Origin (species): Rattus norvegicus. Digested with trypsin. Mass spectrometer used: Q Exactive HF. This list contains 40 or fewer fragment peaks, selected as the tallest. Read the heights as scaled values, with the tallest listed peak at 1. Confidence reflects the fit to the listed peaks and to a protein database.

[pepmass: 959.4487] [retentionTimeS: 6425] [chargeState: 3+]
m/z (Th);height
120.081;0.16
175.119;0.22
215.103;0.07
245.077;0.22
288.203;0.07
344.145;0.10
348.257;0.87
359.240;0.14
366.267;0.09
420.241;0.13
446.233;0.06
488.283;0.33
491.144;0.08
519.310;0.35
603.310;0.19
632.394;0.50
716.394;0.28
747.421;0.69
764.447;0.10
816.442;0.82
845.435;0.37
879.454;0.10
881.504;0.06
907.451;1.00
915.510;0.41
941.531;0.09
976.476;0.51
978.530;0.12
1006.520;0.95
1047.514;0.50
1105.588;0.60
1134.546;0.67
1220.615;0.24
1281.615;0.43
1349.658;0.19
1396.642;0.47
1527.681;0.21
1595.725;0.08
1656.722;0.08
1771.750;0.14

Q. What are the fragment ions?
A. y1 = 175.119; y2 = 288.203; y3 = 359.240; y4 = 488.283; y5 = 603.310; y6 = 716.394; y7 = 845.435; y8 = 976.476; y9 = 1047.514; y10 = 1134.546; y11 = 1281.615; y12 = 1396.642; y13 = 1527.681; y14 = 1656.722; y15 = 1771.750; b1 = 420.241; b2 = 519.310; b3 = 632.394; b4 = 747.421; b5 = 907.451; b6 = 1006.520; b7 = 1105.588; b8 = 1220.615; b9 = 1349.658; b11 = 1595.725; a5 = 879.454; a6 = 978.530; internal-VD = 215.103; internal-DE = 245.077; internal-VDE = 344.145; internal-DEMD = 491.144; F immonium = 120.081

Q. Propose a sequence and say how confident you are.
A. [TMTpro]-DVLDC[Carbamidomethyl]VVDEMDFSAMELDEALR
Conf.: 0.99